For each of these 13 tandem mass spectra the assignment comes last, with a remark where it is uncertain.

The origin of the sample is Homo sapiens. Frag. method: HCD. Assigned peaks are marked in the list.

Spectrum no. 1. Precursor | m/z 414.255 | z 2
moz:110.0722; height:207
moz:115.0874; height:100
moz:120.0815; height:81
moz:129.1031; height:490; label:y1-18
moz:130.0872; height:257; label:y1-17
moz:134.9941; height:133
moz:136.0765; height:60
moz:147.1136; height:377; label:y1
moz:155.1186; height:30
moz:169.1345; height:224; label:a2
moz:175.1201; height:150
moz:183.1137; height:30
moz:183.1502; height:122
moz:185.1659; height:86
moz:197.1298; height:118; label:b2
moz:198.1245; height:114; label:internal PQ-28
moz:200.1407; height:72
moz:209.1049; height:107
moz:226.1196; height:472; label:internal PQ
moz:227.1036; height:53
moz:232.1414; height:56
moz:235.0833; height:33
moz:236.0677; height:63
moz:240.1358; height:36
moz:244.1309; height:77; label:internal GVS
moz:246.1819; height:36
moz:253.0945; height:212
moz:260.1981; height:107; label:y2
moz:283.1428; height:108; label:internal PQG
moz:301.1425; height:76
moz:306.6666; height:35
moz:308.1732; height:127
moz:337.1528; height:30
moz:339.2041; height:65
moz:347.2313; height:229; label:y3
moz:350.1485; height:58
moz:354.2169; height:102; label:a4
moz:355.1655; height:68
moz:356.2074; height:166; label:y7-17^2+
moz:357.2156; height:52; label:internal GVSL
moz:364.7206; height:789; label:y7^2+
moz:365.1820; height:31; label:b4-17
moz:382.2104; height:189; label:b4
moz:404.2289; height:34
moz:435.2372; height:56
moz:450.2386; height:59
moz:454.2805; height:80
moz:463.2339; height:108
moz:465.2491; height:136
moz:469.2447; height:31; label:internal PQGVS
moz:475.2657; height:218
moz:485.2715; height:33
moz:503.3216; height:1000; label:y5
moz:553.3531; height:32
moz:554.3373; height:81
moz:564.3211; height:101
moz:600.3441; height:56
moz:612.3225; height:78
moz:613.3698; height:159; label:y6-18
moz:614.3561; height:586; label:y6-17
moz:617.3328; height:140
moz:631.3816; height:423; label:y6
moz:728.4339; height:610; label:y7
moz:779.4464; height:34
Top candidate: VPQGVSLK
P(correct): 0.99
Molecular formula: C37H66N10O11 | Theoretical neutral mass: 826.4913 Da | Share of listed intensity explained: 67% | Cleavages seen: 7 of 7 | Protein match: DnaJ homolog subfamily C member 11 (DNAJC11, Q9NVH1)

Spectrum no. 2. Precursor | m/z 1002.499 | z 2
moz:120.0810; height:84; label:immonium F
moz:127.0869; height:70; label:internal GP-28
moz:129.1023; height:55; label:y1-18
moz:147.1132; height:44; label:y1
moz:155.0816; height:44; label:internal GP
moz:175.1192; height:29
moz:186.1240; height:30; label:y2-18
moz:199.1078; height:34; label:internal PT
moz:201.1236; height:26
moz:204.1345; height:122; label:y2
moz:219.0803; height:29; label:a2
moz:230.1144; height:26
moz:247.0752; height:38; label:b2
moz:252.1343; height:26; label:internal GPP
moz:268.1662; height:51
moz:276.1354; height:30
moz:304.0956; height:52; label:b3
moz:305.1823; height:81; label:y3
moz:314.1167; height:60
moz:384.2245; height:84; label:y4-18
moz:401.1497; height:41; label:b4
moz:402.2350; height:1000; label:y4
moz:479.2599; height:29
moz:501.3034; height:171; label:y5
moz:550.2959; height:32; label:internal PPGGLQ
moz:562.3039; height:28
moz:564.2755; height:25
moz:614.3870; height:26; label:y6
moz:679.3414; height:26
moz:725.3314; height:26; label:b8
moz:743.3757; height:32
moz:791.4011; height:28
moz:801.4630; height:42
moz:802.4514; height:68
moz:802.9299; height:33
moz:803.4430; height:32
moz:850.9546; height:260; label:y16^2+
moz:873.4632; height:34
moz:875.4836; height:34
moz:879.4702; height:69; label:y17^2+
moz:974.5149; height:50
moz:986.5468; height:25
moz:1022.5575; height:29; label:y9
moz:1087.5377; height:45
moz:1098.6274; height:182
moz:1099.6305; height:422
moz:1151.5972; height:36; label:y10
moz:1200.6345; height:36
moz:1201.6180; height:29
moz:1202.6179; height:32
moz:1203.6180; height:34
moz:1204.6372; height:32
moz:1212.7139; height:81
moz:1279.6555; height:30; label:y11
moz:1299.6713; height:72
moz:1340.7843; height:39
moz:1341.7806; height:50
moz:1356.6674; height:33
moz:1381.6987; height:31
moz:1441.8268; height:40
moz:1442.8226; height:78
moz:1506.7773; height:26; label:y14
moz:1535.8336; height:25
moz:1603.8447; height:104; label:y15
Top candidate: N[Deamidated]MGPPGGLQEFNFIVPTGK
P(correct): 0.99
Molecular formula: C91H138N22O27S | Theoretical neutral mass: 2002.9822 Da | Share of listed intensity explained: 57% | Cleavages seen: 13 of 18 | Protein match: Far upstream element-binding protein 1 (FUBP1, Q96AE4)

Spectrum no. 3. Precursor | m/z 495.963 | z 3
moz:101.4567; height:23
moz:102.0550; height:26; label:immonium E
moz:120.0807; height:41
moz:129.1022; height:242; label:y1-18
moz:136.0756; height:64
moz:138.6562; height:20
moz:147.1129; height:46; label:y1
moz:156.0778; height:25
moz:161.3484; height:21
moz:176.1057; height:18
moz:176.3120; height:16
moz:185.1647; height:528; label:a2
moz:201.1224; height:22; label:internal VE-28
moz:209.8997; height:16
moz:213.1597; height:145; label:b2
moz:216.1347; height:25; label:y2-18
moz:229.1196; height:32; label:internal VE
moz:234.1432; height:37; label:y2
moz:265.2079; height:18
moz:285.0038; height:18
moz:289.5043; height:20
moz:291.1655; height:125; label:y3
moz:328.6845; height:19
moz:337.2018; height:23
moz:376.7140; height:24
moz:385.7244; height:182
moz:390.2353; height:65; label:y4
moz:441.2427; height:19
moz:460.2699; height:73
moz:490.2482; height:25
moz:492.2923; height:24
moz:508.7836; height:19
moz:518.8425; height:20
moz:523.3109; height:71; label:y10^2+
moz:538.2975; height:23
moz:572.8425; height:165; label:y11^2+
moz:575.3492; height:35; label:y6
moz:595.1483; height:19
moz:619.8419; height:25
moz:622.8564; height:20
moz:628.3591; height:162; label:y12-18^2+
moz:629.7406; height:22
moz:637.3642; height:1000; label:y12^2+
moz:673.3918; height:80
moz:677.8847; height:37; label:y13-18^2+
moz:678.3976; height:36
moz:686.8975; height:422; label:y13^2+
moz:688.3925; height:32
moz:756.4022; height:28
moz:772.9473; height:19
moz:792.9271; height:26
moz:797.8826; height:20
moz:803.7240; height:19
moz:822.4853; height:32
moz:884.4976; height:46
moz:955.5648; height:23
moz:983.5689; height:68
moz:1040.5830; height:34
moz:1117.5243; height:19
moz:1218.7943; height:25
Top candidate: LVEVSRNLGKVGSK
P(correct): 0.99
Molecular formula: C64H116N20O20 | Theoretical neutral mass: 1484.8675 Da | Share of listed intensity explained: 70% | Cleavages seen: 9 of 13 | Protein match: Albumin (ALB, P02768)

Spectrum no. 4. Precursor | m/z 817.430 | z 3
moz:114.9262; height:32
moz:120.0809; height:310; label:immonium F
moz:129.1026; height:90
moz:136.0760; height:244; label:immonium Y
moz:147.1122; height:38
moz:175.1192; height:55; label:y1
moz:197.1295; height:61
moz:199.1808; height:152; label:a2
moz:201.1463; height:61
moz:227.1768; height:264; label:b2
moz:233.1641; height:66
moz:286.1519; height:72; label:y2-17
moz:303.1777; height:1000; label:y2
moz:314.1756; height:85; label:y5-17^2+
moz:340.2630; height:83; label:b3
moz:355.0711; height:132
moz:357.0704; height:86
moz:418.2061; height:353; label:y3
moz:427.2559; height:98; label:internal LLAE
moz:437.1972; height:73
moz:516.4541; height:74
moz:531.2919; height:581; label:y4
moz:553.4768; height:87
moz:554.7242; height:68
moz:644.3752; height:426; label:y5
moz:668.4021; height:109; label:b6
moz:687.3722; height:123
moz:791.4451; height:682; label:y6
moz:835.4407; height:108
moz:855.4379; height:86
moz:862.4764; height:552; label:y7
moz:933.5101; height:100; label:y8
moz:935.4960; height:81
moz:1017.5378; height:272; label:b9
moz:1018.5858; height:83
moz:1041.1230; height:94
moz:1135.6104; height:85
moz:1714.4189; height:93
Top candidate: LLLAEQGYEVAQSNAAFILDQR with an M+1 precursor
P(correct): 0.90
Molecular formula: C109H173N29O35 | Theoretical neutral mass: 2448.2649 Da | Share of listed intensity explained: 77% | Cleavages seen: 12 of 21 | Protein match: Protein sel-1 homolog 1 (SEL1L, Q9UBV2)

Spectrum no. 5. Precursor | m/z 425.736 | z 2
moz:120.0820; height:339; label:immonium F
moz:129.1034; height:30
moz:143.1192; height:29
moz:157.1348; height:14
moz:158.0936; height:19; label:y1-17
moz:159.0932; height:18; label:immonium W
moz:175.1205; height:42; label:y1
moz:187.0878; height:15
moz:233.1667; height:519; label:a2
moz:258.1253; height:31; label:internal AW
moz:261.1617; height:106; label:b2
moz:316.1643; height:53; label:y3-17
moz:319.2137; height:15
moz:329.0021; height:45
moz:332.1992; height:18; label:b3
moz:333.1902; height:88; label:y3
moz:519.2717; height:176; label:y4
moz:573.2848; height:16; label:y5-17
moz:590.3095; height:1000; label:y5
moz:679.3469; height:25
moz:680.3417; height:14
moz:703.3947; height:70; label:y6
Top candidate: FIAWTGR
P(correct): 0.99
Molecular formula: C41H59N11O9 | Theoretical neutral mass: 849.4497 Da | Share of listed intensity explained: 93% | Cleavages seen: 5 of 6

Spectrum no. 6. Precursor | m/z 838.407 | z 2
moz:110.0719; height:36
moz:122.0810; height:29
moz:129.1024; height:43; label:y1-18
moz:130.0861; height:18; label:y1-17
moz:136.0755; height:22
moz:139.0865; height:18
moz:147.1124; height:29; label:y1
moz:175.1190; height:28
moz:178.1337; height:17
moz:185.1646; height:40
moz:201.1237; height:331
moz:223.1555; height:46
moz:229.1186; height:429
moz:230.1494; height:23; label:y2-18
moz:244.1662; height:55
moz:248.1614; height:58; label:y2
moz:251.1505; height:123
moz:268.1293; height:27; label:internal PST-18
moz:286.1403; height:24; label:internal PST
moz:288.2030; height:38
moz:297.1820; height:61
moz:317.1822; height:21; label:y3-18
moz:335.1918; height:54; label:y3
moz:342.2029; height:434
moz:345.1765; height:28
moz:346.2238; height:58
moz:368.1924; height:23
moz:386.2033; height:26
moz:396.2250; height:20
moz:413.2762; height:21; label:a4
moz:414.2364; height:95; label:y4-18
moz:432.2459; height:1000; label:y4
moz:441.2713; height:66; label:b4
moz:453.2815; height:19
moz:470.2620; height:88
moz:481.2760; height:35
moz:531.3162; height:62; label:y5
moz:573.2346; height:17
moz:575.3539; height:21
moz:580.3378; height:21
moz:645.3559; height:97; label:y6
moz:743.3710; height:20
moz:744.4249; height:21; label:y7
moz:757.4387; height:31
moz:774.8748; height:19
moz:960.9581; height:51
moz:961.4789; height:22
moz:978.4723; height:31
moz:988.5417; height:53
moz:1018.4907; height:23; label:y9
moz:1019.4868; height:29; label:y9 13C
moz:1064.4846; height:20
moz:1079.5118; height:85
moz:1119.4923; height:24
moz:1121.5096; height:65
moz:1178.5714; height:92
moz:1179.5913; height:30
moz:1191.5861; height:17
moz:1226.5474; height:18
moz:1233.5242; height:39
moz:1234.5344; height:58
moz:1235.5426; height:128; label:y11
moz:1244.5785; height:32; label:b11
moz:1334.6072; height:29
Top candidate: LLVN[Deamidated]GC[Carbamidomethyl]C[Carbamidomethyl]NVNVPSTK
P(correct): 0.75
Not ruled out: LLN[Deamidated]VGC[Carbamidomethyl]C[Carbamidomethyl]NVNVPSTK (confidence 0.25)

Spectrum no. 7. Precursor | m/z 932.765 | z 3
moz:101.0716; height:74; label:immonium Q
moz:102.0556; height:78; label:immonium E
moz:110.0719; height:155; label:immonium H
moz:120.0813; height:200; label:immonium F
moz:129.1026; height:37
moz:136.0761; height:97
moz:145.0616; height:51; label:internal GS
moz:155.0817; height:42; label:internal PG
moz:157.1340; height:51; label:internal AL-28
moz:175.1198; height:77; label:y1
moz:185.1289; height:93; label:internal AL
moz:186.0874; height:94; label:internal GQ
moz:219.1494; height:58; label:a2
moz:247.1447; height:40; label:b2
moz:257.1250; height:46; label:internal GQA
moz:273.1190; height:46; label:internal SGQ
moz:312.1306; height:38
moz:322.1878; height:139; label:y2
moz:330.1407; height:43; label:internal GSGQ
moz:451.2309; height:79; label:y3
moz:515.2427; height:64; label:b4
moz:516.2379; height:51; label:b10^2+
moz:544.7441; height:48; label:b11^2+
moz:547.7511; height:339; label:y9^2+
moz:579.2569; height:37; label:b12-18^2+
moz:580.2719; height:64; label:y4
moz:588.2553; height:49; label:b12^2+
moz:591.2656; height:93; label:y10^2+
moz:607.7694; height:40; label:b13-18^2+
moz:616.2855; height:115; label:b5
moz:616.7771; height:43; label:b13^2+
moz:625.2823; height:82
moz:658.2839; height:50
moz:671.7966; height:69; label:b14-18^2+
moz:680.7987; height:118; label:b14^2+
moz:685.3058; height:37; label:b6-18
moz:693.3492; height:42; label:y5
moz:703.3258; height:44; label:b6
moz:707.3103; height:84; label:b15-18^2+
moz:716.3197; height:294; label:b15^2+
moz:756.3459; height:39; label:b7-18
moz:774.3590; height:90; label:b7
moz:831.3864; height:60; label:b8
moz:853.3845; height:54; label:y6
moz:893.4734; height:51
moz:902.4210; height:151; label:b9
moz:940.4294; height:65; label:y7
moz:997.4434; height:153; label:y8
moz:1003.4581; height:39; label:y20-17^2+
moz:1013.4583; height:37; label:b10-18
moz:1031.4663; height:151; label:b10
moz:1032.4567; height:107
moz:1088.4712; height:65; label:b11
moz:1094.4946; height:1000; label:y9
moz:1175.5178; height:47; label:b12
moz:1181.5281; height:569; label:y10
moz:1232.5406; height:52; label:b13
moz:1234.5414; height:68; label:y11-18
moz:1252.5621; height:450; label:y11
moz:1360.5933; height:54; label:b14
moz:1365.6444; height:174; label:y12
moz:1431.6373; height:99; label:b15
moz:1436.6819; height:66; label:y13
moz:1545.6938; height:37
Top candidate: FVMHTSAGAEGSGQALASPGSC[Carbamidomethyl]LEEFR
P(correct): 0.99
Molecular formula: C118H182N34O41S2 | Theoretical neutral mass: 2795.2643 Da | Share of listed intensity explained: 93% | Cleavages seen: 24 of 26 | Protein match: Collagen alpha-1(IV) chain (COL4A1, P02462)

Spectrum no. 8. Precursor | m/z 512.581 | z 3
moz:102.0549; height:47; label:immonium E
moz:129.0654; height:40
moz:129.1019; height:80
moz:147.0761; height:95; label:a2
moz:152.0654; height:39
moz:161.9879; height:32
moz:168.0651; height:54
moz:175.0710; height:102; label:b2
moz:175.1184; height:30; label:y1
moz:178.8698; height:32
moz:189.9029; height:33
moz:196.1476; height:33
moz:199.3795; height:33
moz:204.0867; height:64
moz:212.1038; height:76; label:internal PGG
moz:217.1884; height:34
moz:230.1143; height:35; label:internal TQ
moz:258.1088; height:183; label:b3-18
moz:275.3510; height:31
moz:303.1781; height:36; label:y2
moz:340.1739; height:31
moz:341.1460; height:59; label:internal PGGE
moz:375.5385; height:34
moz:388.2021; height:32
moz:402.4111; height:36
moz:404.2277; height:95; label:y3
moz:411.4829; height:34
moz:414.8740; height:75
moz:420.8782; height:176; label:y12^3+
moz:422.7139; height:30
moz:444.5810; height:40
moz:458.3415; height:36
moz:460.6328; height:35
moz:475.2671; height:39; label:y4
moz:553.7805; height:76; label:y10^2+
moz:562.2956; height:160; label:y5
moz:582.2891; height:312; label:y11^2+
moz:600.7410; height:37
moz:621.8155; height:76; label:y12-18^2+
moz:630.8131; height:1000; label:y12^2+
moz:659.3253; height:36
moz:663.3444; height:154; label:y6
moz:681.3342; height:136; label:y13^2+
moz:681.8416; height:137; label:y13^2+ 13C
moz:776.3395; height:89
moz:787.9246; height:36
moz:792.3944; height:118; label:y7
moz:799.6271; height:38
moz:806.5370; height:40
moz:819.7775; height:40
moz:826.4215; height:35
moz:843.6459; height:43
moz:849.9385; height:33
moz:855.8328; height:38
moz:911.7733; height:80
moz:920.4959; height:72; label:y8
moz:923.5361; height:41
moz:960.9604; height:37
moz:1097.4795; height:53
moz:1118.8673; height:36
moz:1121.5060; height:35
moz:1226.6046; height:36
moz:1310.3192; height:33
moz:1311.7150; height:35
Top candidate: SSTPGGEKETSATQR
P(correct): 0.99
Molecular formula: C60H102N20O27 | Theoretical neutral mass: 1534.7223 Da | Share of listed intensity explained: 65% | Cleavages seen: 12 of 14 | Protein match: Mucin-1 (MUC1, P15941)

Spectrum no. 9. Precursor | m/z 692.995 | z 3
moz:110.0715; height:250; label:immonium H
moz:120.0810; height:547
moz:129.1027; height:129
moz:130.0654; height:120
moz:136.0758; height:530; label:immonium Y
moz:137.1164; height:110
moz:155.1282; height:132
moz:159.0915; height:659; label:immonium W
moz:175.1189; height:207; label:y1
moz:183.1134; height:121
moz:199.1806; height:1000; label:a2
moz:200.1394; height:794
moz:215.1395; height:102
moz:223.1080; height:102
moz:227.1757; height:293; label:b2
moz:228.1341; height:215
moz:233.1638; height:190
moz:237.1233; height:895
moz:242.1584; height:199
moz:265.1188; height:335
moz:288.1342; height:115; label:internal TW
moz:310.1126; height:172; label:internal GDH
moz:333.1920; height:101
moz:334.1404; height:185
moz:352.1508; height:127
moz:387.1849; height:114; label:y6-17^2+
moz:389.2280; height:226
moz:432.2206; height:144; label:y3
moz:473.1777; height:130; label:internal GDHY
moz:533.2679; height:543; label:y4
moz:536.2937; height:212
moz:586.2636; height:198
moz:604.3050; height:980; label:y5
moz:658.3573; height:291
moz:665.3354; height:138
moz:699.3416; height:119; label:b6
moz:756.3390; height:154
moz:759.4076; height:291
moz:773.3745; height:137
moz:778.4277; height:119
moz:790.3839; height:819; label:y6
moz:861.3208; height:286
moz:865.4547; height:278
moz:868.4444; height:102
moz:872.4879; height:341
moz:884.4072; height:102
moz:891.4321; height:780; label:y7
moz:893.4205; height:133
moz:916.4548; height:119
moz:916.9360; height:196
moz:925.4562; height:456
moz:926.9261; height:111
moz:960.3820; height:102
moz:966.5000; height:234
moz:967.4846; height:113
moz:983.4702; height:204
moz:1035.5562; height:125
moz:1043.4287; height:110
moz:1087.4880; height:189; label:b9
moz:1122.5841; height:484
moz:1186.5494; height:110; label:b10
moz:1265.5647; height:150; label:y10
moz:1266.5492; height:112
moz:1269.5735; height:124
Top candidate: LIGDHYLC[Carbamidomethyl]DVTWATQER
P(correct): 0.90
Molecular formula: C91H137N25O29S | Theoretical neutral mass: 2075.9735 Da | Share of listed intensity explained: 42% | Cleavages seen: 10 of 16 | Protein match: Dipeptidyl peptidase 4 (DPP4, P27487)

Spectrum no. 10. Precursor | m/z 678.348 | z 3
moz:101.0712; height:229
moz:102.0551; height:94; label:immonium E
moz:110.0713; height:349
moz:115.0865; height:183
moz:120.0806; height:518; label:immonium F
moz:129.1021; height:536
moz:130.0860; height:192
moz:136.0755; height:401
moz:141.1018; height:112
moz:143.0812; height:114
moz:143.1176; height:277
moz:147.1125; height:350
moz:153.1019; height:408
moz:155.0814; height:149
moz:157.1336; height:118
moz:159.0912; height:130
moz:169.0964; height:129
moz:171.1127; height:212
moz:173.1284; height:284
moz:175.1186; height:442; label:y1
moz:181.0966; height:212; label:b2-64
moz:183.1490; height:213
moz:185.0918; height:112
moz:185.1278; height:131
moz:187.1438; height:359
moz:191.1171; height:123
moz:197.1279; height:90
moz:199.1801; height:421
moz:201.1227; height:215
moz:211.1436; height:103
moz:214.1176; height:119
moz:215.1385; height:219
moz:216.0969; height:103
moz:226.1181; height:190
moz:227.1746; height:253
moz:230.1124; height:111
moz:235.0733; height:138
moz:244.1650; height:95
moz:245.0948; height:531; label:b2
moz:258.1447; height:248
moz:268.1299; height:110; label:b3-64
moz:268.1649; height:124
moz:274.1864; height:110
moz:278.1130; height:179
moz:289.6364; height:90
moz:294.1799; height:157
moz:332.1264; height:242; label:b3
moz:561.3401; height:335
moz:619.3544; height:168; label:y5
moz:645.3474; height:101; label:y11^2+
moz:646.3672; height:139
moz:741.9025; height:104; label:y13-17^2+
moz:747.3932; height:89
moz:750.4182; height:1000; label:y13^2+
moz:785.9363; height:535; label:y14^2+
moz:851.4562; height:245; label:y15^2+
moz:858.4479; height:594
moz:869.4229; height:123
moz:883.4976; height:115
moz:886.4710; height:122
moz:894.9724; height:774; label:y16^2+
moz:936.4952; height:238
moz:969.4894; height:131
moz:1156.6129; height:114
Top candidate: PM[Oxidation]SMAPITGENIRPFISR
P(correct): 0.90
Molecular formula: C88H145N25O26S2 | Theoretical neutral mass: 2032.0234 Da | Share of listed intensity explained: 34% | Cleavages seen: 7 of 17 | Protein match: Collagen alpha-1(IV) chain (COL4A1, P02462)

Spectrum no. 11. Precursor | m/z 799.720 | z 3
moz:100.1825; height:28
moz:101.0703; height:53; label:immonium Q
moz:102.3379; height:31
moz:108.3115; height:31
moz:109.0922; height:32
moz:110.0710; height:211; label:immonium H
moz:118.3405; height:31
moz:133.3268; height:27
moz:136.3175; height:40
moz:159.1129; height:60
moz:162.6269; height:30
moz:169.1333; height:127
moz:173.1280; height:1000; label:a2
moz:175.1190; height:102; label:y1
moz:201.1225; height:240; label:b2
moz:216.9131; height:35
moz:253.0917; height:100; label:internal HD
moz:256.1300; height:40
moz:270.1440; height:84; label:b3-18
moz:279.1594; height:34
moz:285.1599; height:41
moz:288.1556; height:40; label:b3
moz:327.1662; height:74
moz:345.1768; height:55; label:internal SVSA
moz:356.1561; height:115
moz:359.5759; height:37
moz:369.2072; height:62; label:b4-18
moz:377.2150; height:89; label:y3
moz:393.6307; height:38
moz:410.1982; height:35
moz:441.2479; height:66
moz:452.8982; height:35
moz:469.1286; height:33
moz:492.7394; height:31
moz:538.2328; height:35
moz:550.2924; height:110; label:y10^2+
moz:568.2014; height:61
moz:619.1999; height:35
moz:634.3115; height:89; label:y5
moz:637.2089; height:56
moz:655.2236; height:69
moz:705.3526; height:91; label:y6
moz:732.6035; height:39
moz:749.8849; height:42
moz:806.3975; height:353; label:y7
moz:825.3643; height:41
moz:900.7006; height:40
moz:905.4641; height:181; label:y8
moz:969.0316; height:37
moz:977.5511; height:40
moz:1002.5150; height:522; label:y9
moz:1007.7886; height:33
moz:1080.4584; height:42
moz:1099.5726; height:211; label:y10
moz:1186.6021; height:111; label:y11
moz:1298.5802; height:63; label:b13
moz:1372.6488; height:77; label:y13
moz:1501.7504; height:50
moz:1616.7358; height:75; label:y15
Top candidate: TVSVSAVHDEGESPPVTAQETTR
P(correct): 0.99
Molecular formula: C99H161N29O40 | Theoretical neutral mass: 2396.1456 Da | Share of listed intensity explained: 70% | Cleavages seen: 13 of 22 | Protein match: Collagen alpha-1(XII) chain (COL12A1, Q99715)

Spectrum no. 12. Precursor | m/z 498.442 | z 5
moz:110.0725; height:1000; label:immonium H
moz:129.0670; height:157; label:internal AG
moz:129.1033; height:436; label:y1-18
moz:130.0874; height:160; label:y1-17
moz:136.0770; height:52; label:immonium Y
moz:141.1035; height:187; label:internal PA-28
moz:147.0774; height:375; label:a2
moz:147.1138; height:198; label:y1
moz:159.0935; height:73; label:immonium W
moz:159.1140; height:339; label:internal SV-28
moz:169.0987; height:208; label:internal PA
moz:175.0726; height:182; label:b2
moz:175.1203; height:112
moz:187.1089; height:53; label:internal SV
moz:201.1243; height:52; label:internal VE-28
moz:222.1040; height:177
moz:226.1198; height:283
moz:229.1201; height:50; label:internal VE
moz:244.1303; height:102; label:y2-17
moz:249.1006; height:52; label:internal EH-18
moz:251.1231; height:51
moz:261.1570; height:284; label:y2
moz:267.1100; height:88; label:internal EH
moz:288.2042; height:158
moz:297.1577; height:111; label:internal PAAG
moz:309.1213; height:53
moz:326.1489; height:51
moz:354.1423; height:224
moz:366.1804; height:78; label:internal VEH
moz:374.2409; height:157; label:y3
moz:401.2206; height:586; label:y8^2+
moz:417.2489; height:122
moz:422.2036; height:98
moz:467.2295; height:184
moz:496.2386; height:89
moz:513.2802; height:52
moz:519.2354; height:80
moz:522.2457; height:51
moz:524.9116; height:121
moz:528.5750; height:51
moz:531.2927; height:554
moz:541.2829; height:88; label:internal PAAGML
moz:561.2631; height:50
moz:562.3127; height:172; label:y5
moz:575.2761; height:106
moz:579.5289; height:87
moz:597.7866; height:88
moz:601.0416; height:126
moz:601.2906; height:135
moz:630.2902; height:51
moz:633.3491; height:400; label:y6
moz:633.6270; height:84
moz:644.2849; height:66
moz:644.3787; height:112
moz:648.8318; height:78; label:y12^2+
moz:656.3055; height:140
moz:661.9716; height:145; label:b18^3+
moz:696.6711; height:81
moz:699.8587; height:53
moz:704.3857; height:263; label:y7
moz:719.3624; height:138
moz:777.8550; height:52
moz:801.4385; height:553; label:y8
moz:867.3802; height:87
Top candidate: SSVEHYNHHTATWHPAAGMLNK
P(correct): 0.90
Molecular formula: C109H158N34O32S | Theoretical neutral mass: 2487.1502 Da | Share of listed intensity explained: 63% | Cleavages seen: 10 of 21 | Protein match: Kelch-like protein 18 (KLHL18, O94889)

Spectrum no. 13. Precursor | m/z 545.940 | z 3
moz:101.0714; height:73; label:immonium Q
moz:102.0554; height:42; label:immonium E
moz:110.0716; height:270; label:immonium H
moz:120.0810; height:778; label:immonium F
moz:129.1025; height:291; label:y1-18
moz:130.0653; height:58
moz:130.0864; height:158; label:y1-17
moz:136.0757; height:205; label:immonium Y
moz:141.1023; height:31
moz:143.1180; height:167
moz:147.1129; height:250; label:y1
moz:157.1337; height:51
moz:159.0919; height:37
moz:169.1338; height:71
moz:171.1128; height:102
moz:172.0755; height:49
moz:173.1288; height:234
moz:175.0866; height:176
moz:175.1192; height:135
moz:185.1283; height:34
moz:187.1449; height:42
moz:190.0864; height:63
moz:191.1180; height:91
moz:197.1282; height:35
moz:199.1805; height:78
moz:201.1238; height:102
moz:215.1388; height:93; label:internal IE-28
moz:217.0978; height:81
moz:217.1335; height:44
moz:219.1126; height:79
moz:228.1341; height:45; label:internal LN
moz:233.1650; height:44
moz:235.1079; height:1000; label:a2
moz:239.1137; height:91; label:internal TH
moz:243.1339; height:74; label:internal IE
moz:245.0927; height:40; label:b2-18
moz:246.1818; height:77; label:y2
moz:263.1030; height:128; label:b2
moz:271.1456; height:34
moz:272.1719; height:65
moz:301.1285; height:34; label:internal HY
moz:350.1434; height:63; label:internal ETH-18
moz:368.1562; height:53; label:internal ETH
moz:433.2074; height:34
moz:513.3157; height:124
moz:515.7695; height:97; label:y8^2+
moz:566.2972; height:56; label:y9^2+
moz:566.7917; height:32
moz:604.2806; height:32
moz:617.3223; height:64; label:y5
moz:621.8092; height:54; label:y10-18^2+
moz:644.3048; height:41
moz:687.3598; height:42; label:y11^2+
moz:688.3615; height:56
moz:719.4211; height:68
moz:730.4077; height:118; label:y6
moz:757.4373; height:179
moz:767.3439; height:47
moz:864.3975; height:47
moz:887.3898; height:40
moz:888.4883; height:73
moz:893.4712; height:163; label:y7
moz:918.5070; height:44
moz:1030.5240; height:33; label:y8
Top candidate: DFIETHYLNEQVK
P(correct): 0.99
Molecular formula: C74H110N18O24 | Theoretical neutral mass: 1634.7940 Da | Share of listed intensity explained: 62% | Cleavages seen: 8 of 12 | Protein match: Ferritin heavy chain (FTH1, P02794)